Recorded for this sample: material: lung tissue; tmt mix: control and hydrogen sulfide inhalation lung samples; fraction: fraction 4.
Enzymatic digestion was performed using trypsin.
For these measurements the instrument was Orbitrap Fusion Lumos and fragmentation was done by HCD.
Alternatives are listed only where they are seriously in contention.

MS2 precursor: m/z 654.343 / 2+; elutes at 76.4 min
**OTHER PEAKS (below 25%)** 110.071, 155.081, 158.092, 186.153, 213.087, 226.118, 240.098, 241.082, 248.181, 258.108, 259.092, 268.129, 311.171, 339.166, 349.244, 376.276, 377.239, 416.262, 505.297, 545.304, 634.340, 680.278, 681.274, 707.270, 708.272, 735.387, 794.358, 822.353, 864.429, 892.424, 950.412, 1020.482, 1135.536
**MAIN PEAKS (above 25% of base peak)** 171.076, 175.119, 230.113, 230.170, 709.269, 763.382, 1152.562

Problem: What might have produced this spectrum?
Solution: {"[TMT6plex]-FQEEEQIR": "99%"}

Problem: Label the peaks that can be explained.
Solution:
175.119	y1
416.262	y3
545.304	y4
377.239	b1
505.297	b2
634.340	b3
763.382	b4
892.424	b5
1020.482	b6
158.092	y1-NH3
349.244	a1
735.387	a4
864.429	a5
230.170	intact tag

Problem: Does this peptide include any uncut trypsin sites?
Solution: Zero.

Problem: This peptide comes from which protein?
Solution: EF-hand domain-containing protein (TCHH, A0A8W4FK32), residues 948 to 955; it is shared, with other genes numbering 11.

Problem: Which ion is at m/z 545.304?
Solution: The peak at m/z 545.304 is the ion y4, which here means the last 4 residues (EQIR), charge 1+.